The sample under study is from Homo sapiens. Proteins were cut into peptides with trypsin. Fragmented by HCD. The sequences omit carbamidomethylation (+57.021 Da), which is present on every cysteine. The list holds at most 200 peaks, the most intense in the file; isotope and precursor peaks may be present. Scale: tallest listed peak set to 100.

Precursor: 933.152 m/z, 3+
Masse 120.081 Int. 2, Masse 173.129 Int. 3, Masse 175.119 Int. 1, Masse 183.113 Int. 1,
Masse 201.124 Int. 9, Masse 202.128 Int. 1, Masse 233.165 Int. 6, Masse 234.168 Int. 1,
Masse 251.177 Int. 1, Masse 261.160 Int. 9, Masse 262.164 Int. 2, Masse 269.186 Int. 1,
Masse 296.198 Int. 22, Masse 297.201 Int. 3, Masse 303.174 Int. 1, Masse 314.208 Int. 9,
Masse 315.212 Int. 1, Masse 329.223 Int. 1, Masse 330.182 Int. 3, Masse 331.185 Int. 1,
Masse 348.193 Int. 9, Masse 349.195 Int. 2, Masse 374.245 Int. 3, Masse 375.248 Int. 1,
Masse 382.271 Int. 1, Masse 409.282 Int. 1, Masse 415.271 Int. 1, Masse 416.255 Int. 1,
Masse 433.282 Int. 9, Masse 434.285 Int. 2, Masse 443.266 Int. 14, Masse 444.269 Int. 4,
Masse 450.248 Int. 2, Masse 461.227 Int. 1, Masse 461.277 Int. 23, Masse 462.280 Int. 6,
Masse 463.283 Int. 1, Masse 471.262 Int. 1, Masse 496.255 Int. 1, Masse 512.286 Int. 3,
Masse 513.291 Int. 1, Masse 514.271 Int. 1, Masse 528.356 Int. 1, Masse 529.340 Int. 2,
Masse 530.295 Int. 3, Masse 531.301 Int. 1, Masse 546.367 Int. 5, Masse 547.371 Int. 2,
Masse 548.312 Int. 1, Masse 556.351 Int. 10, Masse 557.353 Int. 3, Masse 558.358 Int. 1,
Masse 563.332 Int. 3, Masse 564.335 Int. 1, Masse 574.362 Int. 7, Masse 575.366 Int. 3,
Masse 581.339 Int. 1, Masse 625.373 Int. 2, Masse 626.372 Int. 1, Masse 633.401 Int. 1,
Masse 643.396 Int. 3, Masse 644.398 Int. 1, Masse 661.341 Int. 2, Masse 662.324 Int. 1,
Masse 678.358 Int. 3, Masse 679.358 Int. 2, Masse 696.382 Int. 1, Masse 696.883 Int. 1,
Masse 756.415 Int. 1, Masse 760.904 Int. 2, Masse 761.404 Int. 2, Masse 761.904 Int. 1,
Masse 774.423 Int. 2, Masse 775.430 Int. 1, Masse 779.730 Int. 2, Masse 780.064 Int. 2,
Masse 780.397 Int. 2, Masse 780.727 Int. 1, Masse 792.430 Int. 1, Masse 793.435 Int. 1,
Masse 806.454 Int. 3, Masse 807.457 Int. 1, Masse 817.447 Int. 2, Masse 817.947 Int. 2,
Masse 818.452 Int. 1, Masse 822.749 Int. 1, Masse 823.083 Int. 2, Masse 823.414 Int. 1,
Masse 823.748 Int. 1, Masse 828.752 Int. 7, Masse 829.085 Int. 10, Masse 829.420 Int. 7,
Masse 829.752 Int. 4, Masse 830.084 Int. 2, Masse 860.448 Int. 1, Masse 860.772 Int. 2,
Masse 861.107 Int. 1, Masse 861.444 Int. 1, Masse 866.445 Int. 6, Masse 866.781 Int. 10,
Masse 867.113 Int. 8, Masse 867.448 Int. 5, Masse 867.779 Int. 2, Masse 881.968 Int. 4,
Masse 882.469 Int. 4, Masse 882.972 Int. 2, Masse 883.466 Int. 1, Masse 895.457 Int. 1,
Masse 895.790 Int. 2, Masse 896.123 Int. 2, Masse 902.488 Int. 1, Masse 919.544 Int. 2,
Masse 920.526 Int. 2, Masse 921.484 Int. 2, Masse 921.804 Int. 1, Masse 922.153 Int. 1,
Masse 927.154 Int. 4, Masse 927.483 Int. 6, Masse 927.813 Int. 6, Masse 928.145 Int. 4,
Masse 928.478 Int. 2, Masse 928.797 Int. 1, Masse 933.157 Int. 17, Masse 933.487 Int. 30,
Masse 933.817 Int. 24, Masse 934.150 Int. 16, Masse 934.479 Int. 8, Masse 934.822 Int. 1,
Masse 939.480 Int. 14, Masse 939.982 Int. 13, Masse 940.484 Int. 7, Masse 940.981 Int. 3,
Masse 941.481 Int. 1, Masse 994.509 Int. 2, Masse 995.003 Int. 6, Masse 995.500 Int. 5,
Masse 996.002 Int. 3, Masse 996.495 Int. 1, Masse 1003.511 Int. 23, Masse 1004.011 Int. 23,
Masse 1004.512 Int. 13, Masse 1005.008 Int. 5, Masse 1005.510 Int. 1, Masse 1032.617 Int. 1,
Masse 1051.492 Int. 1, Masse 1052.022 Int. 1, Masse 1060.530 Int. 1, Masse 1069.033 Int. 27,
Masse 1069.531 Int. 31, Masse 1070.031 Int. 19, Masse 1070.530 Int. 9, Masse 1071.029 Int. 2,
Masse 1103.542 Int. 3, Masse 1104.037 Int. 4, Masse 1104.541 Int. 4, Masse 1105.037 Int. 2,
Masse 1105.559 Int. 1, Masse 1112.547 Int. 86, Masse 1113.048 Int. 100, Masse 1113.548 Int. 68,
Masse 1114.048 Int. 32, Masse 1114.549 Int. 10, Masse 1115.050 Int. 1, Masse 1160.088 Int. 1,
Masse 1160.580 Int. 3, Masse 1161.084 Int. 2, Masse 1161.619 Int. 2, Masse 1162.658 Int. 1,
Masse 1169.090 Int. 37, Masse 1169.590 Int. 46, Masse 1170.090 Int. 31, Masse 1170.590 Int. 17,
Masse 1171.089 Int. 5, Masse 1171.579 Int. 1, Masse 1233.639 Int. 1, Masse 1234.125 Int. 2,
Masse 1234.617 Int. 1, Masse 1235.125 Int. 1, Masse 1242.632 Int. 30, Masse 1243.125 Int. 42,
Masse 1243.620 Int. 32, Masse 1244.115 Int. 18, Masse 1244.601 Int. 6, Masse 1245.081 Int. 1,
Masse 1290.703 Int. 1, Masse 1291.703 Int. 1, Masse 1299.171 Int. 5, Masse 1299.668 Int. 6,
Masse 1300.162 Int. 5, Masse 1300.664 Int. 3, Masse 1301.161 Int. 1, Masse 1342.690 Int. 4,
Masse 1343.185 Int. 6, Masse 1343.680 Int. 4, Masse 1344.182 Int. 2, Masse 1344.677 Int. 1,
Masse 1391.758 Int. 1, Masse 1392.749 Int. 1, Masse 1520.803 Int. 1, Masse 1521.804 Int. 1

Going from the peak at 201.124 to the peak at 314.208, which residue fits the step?
The spacing of 113.084 matches leucine or isoleucine (L/I), whose residue mass is 113.084.

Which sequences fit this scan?
ISIFLSMQDEIETEEIIKDIFQR
Confidence in the match: confident
Runners-up: nothing close

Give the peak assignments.
imm F (120.081) | a2 (173.129) | y1 (175.119) | b2-H2O (183.113) | b2 (201.124) | b2 isotope (202.128) | int IF-CO (233.165) | int IF-CO isotope (234.168) | int IF (261.160) | int IF isotope (262.164) | b3-H2O (296.198) | b3-H2O isotope (297.201) | b3 (314.208) | b3 isotope (315.212) | int SIF-H2O (330.182) | int SIF-H2O isotope (331.185) | int SIF (348.193) | int SIF isotope (349.195) | int IFL (374.245) | int IFL isotope (375.248) | a4 (433.282) | a4 isotope (434.285) | b4-H2O (443.266) | b4-H2O isotope (444.269) | y3 (450.248) | b4 (461.277) | b4 isotope (462.280) | b4 2nd isotope (463.283) | a5 (546.367) | a5 isotope (547.371) | b5-H2O (556.351) | b5-H2O isotope (557.353) | b5-H2O 2nd isotope (558.358) | y4 (563.332) | y4 isotope (564.335) | b5 (574.362) | b5 isotope (575.366) | y9++ (581.339) | y5 (678.358) | y5 isotope (679.358) | y11++ (696.382) | y11++ isotope (696.883) | y12++ (760.904) | y12++ isotope (761.404) | y12++ 2nd isotope (761.904) | b7-H2O (774.423) | b7-H2O isotope (775.430) | b7 (792.430) | b7 isotope (793.435) | y6 (806.454) | y6 isotope (807.457) | y13++ (817.447) | y13++ isotope (817.947) | y13++ 2nd isotope (818.452) | y20+++ (828.752) | y20+++ isotope (829.085) | y20+++ 2nd isotope (829.420) | y20+++ 3rd isotope (829.752) | y21+++ (866.445) | y21+++ isotope (866.781) | y21+++ 2nd isotope (867.113) | y21+++ 3rd isotope (867.448) | y14++ (881.968) | y14++ isotope (882.469) | y14++ 2nd isotope (882.972) | y14++ 3rd isotope (883.466) | y22+++ (895.457) | y22+++ isotope (895.790) | y22+++ 2nd isotope (896.123) | b8-H2O (902.488) | y7 (919.544) | precursor-H2O+++ (927.154) | precursor-H2O+++ isotope (927.483) | precursor-H2O+++ 2nd isotope (927.813) | precursor-H2O+++ 3rd isotope (928.145) | precursor+++ (933.157) | precursor+++ isotope (933.487) | precursor+++ 2nd isotope (933.817) | precursor+++ 3rd isotope (934.150) | y15++ (939.480) | y15++ isotope (939.982) | y15++ 2nd isotope (940.484) | y15++ 3rd isotope (940.981) | y16-H2O++ (994.509) | y16-NH3++ (995.003) | y16-NH3++ isotope (995.500) | y16-NH3++ 2nd isotope (996.002) | y16++ (1003.511) | y16++ isotope (1004.011) | y16++ 2nd isotope (1004.512) | y16++ 3rd isotope (1005.008) | y8 (1032.617) | y17++ (1069.033) | y17++ isotope (1069.531) | y17++ 2nd isotope (1070.031) | y17++ 3rd isotope (1070.530) | y18-H2O++ (1103.542) | y18-NH3++ (1104.037) | y18-NH3++ isotope (1104.541) | y18-NH3++ 2nd isotope (1105.037) | y18++ (1112.547) | y18++ isotope (1113.048) | y18++ 2nd isotope (1113.548) | y18++ 3rd isotope (1114.048) | y19-H2O++ (1160.088) | y19-NH3++ (1160.580) | y19-NH3++ isotope (1161.084) | y19++ (1169.090) | y19++ isotope (1169.590) | y19++ 2nd isotope (1170.090) | y19++ 3rd isotope (1170.590) | y20++ (1242.632) | y20++ isotope (1243.125) | y20++ 2nd isotope (1243.620) | y20++ 3rd isotope (1244.115) | y10 (1290.703) | y10 isotope (1291.703) | y21++ (1299.171) | y21++ isotope (1299.668) | y21++ 2nd isotope (1300.162) | y21++ 3rd isotope (1300.664) | y22++ (1342.690) | y22++ isotope (1343.185) | y22++ 2nd isotope (1343.680) | y22++ 3rd isotope (1344.182) | y11 (1391.758) | y12 (1520.803) | y12 isotope (1521.804)